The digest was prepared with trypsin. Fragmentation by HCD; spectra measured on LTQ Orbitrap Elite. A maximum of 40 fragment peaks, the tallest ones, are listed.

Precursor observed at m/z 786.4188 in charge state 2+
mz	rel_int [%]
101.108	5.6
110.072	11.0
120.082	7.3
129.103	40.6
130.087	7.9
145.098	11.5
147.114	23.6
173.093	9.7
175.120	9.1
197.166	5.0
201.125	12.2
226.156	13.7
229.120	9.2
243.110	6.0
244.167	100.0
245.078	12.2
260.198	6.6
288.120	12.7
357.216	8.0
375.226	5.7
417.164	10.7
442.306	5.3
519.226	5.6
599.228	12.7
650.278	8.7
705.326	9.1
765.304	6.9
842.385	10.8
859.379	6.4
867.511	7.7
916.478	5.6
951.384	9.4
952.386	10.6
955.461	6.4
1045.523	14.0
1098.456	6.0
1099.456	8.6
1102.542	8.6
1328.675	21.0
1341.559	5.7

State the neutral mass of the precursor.
1570.823 Da, the result of (m/z minus 1.00728) times 2.

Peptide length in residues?
The peptide has 13 residues.

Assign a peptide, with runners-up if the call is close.
KLDIFLHSVC[Carbamidomethyl]DPK, 99%

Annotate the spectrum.
147.114 y(1); 244.167 y(2); 519.226 y(4); 705.326 y(6); 842.385 y(7); 1102.542 y(9); 357.216 b(3); 867.511 b(7); 1328.675 b(11); 129.103 y(1)-H2O; 130.087 y(1)-NH3; 226.156 y(2)-H2O; 101.108 a(1); 110.072 imm(H); 120.082 imm(F)
Probably co-isolated: VEGNAFWDSESGDR, 2+, precursor 784.84. Ions: 175.120 y(1); 229.120 b(2); 650.278 y(6); 765.304 y(7); 951.384 y(8); 1098.456 y(9)